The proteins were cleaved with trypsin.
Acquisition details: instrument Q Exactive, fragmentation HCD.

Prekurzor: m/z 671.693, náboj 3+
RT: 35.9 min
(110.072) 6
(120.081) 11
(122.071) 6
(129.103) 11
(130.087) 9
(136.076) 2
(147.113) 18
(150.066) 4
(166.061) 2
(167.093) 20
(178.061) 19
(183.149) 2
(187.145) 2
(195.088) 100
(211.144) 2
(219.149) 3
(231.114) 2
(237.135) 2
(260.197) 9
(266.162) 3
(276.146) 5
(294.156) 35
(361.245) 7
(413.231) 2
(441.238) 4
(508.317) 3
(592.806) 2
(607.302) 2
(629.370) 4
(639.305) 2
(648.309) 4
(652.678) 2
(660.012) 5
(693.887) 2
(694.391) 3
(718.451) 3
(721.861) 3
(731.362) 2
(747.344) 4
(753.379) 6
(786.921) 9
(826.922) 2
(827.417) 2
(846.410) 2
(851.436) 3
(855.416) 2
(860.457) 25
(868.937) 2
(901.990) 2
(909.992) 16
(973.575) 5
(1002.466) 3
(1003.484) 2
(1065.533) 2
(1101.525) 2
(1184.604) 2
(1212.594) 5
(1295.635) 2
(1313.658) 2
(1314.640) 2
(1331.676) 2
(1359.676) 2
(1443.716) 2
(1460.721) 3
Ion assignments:
147.11,y1
260.20,y2
361.25,y3
508.32,y4
718.45,y6
973.58,y9
629.37,y11²⁺
693.89,y12²⁺
786.92,y14²⁺
860.46,y15²⁺
909.99,y16²⁺
652.68,y17³⁺
195.09,b2
294.16,b3
648.31,b12²⁺
753.38,b14²⁺
129.10,y1-H2O
130.09,y1-NH3
276.15,b3-H2O
639.31,b12-H2O²⁺
167.09,a2
266.16,a3
183.15,internal PL-CO
211.14,internal PL
237.14,internal HV
110.07,imm(H)
120.08,imm(F)
694.39,y12²⁺ iso1
Proposed peptides: {"GHVFGEEQRPGTPLFTIK": 0.99}
Modifications: none | Theoretical neutral mass: 2012.0480 Da | Cleavages seen: 12 of 17 | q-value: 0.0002 | Protein match: Elongation factor 2 (BJF96_g2398, A0A2J8CTE7) | Position in protein: 753-770 | Species: Verticillium dahliae | Stretches of unproven order: G5-E6, Q8-R9, P10-T12, P13-L14